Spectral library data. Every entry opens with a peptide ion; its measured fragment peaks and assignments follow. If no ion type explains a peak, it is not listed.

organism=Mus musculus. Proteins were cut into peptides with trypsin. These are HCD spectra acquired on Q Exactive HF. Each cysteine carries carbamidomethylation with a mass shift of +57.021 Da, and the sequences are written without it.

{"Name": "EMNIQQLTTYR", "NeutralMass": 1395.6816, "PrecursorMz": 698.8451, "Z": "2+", "peakList": {"136.075": [66, "imm. Y"],"175.119": [56, "y1"],"233.094": [38, "a2"],"243.079": [27, "b2-H2O"],"261.089": [32, "b2"],"357.121": [65, "b3-H2O"],"375.129": [28, "b3"],"439.226": [17, "y3"],"540.276": [37, "y4"],"653.358": [45, "y5"],"781.416": [64, "y6"],"892.449": [23, "y7-NH3"],"909.475": [100, "y7"],"1022.573": [30, "y8"],"1136.607": [29, "y9"]}}
Estimated probability: 99%

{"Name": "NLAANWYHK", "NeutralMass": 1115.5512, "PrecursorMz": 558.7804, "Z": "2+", "peakList": {"129.102": [20, "y1-H2O"],"130.086": [9, "y1-NH3"],"136.075": [24, "imm. Y"],"147.113": [10, "y1"],"157.133": [7, "LA-CO internal"],"159.091": [16, "imm. W"],"185.129": [9, "LA internal"],"200.139": [100, "a2"],"211.107": [7, "b2-NH3"],"228.134": [32, "b2"],"257.124": [6, "AAN internal"],"266.160": [19, "y2-H2O"],"273.134": [7, "NW-CO internal"],"282.143": [5, "b3-NH3"],"284.171": [30, "y2"],"299.173": [11, "b3"],"301.127": [11, "NW internal"],"372.167": [6, "ANW internal"],"443.202": [5, "AANW internal"],"447.231": [11, "y3"],"633.309": [5, "y4"],"730.326": [3, "y5-NH3"],"747.353": [7, "y5"],"818.391": [19, "y6"],"889.425": [34, "y7"]}}
Estimated probability: 99%

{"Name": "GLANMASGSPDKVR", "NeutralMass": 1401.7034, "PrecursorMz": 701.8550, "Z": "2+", "peakList": {"143.118": [42, "a2"],"171.112": [16, "b2"],"175.119": [66, "y1"],"186.087": [19, "AN internal"],"242.149": [16, "b3"],"246.089": [10, "NM internal"],"317.128": [12, "ANM internal"],"402.281": [34, "y3"],"614.355": [14, "y5"],"758.412": [58, "y7"],"845.445": [83, "y8"],"916.483": [100, "y9"],"1047.517": [21, "y10"]}}
Estimated probability: 99%

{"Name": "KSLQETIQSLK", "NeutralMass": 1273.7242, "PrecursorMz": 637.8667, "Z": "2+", "peakList": {"129.102": [100, "y1-H2O"],"130.086": [29, "y1-NH3"],"147.112": [42, "y1"],"198.123": [5, "b2-H2O"],"199.106": [5, "b2-NH3"],"216.135": [5, "b2"],"260.197": [10, "y2"],"347.227": [11, "y3"],"475.286": [11, "y4"],"689.420": [6, "y6"],"818.450": [11, "y7"],"929.485": [5, "y8-NH3"],"946.520": [4, "y8"],"1015.529": [4, "b9"],"1059.587": [4, "y9"],"1146.630": [19, "y10"]}}
Estimated probability: 99%